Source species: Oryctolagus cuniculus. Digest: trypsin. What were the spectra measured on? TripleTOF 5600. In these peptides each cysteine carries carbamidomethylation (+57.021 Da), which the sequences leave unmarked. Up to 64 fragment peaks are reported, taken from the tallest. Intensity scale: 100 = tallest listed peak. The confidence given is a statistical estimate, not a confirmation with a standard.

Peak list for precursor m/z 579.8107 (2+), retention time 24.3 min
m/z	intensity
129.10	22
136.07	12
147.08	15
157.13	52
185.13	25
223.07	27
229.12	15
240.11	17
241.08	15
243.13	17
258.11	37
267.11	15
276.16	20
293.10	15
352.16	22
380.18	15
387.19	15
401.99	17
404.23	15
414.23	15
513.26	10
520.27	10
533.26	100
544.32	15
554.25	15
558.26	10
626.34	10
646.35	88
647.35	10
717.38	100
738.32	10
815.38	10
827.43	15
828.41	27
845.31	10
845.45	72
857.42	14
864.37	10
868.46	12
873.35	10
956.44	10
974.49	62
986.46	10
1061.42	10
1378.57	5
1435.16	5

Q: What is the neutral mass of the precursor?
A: Neutral mass: 1157.607 Da; formula: (m/z − 1.00728) × 2.

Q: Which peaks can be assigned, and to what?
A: y6 at 717.38, y4 at 533.26, y5 at 646.35, y7 at 845.45, y8 at 974.49, a2 at 157.13, y7-NH3 at 828.41, y2 at 276.16, y7-H2O at 827.43, y3-NH3 at 387.19, y3 at 404.23, y7-H2O^2 at 414.23, b5 at 513.26, b6 at 626.34

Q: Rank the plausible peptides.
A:
- ALEQALEQTR, 0.99

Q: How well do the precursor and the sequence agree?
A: Compared with the calculated m/z (579.8093), the error amounts to +2.4 ppm.

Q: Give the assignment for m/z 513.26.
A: Ion b5 is the peak at m/z 513.26: the first 5 residues (ALEQA), charge 1+.

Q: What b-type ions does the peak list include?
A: b5 and b6.